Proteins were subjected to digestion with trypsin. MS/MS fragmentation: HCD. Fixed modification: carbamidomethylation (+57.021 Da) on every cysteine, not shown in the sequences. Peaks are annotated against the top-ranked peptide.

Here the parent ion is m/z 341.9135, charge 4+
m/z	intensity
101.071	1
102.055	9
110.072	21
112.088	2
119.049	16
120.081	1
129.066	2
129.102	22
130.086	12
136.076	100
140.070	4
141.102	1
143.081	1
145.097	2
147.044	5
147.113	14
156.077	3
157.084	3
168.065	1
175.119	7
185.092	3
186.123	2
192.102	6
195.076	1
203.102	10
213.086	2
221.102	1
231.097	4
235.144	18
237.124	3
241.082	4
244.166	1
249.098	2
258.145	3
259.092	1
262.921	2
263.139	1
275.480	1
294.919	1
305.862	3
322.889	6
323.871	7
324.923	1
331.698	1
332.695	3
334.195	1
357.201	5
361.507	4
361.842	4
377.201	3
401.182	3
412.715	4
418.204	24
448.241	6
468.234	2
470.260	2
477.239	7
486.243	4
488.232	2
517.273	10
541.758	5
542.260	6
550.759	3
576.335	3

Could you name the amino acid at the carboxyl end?
Lysine [K].

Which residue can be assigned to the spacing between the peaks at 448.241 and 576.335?
Gap 128.094: lysine (K), residue mass 128.095.

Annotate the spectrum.
147.113: y1; 377.201: y3; 448.241: y4; 576.335: y5; 357.201: y6^2; 486.243: y8^2; 550.759: y9^2; 129.102: y1-H2O; 130.086: y1-NH3; 258.145: y2-H2O; 412.715: y7-H2O^2; 477.239: y8-H2O^2; 541.758: y9-H2O^2; 237.124: a2; 203.102: int. TE-CO; 213.086: int. TE-H2O; 231.097: int. TE; 241.082: int. EE-H2O; 259.092: int. EE; 102.055: imm E; 110.072: imm H; 136.076: imm Y; 542.260: y9-H2O^2 13C

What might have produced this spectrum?
1. YTEEEHKATEK - high, 99%

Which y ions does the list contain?
y1, y3, y4, y5, y6, y8 and y9.

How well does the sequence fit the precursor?
m/z calculated: 341.9137. Resulting error: -0.5 ppm.

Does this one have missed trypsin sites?
Missed after K7; count 1.